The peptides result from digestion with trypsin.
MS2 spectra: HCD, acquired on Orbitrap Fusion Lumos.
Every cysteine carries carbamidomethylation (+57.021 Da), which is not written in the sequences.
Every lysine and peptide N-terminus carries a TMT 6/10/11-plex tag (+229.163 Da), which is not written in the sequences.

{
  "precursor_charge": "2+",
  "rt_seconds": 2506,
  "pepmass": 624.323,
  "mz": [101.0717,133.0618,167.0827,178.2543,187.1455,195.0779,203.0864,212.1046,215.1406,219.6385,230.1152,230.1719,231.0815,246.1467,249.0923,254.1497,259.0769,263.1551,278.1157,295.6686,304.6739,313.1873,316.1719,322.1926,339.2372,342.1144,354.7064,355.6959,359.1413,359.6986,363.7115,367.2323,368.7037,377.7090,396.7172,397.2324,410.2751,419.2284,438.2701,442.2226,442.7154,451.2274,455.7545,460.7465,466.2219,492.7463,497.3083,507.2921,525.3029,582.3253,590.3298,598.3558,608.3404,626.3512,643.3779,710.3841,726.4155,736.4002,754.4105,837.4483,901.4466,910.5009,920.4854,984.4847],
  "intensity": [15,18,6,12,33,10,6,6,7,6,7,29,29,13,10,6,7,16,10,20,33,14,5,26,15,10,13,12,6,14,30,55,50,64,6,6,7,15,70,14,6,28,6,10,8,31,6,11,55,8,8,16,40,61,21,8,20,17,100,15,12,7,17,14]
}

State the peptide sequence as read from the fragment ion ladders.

The precursor appears at m/z 624.323 with charge 2+; its neutral mass is 1246.631 Da.

b fragments, read from the N-terminus, starting with one proton (1.007):
b1 367.2323: +366.2250 = H with the terminal +229.16
b2 438.2701: +71.0378 = A
b3 525.3029: +87.0328 = S
b4 626.3512: +101.0483 = T
b5 754.4105: +128.0593 = Q
b6 901.4466: +147.0361 = M(+15.99)
Step from the last b ion to MH+ less water: 328.18 = residues not identified by this step

Combined: HASTQM[Oxidation][328.18 Da]. These steps give only the mass of each gap.

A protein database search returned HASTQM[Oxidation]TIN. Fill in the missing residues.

328.18 = TIN (calculated 328.175)
Total: 1246.618 Da calculated, 1246.631 Da from the precursor.

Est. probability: 99%
Annotated peaks: y1 +N 133.0618; y2 +I 246.1467; b1 +H 367.2323; b2 +A 438.2701; b3 +S 525.3029; b4 +T 626.3512; b5 +Q 754.4105; b5²⁺ 377.7090; b6 +M[Oxidation] 901.4466; b6²⁺ 451.2274; b3-H2O 507.2921; b4-H2O 608.3404; b4-H2O²⁺ 304.6739; b5-H2O 736.4002; b5-H2O²⁺ 368.7037; b6-CH4SO 837.4483; b6-H2O²⁺ 442.2226; b6-NH3²⁺ 442.7154; b7-H2O 984.4847; b7-H2O²⁺ 492.7463; a1 339.2372; a2 410.2751; a3 497.3083; a4 598.3558; a5 726.4155; internal TI-CO 187.1455; internal TQ-H2O 212.1046; internal TI 215.1406; internal TQ 230.1152; internal M[Oxidation]T-H2O 231.0815; internal M[Oxidation]T 249.0923; Imm-Q 101.0717; whole tag 230.1719